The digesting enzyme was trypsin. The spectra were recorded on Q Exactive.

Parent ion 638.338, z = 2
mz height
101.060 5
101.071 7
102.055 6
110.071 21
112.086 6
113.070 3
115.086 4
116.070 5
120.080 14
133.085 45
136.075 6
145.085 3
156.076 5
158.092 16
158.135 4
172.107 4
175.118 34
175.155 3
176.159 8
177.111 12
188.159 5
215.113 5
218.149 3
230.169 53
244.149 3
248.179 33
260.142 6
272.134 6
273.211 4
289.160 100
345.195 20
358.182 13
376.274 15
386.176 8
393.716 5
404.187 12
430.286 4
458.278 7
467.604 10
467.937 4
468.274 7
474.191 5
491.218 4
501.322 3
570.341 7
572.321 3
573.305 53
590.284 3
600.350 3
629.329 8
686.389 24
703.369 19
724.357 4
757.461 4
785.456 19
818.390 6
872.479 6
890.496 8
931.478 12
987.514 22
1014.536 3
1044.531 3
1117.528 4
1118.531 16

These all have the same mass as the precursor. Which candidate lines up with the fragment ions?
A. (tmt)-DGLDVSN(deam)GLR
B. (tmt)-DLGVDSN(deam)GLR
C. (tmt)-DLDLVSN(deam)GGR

It's C: (tmt)-DLDLVSN(deam)GGR.

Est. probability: 99%
Ion assignments: 175.118 y1 | 289.160 y3 | 404.187 y4 | 491.218 y5 | 590.284 y6 | 703.369 y7 | 818.390 y8 | 931.478 y9 | 345.195 b1 | 458.278 b2 | 573.305 b3 | 686.389 b4 | 785.456 b5 | 987.514 b7 | 1044.531 b8 | 158.092 y1-NH3 | 215.113 y2-NH3 | 272.134 y3-NH3 | 386.176 y4-H2O | 474.191 y5-NH3 | 430.286 a2 | 757.461 a5 | 629.329 p-H2O 2+ | 112.086 immonium R-NH3 | 230.169 cleaved tag